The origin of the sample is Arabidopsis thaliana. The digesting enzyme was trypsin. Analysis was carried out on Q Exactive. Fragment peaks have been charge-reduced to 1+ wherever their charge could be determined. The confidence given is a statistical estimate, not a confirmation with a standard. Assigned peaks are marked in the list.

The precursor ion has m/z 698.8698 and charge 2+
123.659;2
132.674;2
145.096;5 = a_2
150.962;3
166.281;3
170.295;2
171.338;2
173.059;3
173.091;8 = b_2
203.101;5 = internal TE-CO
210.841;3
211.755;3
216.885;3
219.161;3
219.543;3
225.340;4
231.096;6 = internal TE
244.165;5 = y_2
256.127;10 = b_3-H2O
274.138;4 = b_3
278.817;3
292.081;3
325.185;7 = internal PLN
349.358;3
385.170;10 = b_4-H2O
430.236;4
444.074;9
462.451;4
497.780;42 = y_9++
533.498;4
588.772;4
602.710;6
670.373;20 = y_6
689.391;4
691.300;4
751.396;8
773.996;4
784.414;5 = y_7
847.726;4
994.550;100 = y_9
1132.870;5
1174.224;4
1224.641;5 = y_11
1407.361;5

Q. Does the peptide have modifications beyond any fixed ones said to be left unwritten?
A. No modification to report.

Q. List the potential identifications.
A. TATEPLNPSELPK (99%)

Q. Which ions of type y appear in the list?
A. y2, y6, y7, y9 and y11.

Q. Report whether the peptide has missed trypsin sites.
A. None present.